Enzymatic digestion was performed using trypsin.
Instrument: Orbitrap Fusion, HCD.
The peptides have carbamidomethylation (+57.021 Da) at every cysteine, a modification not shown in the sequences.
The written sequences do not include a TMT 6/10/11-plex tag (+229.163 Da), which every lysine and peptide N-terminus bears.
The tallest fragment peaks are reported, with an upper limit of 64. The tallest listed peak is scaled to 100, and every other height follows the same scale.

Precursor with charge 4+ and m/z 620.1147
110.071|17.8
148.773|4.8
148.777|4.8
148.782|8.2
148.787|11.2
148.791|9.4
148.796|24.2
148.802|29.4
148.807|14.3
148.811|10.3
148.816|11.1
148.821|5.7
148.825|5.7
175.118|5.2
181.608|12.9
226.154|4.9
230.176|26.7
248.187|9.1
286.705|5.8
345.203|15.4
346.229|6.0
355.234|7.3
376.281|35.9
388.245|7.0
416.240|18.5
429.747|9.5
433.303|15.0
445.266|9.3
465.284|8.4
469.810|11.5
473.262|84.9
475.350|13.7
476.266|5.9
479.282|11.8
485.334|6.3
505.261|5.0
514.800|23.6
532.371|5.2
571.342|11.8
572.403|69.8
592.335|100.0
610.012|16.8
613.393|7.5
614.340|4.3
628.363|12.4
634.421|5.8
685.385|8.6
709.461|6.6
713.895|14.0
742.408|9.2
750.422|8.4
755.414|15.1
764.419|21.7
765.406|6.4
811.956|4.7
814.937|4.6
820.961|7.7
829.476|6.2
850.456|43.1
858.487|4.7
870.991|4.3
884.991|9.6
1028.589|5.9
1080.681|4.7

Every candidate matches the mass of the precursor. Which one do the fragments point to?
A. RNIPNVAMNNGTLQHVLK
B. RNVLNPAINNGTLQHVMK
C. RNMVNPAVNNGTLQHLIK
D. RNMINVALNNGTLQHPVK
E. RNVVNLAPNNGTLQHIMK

The answer is D.

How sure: almost certain, 99%
What each peak is: 572.403 (y3), 376.281 (y1), 514.800 (b7(2+)), 764.419 (b12(2+)), 110.071 (imm H), 755.414 (b12-H2O(2+)), 713.895 (b11(2+)), 475.350 (y2), 628.363 (b9(2+)), 571.342 (b8(2+)), 479.282 (b6(2+)), 884.991 (b14(2+)), 429.747 (b5(2+)), 685.385 (b10(2+)), 820.961 (b13(2+)), 355.234 (y4(2+)), 709.461 (y4), 1028.589 (b7), 476.266 (LQHP internal), 286.705 (y3(2+)), 858.487 (b5), 811.956 (b13-H2O(2+)), 614.340 (b3-NH3)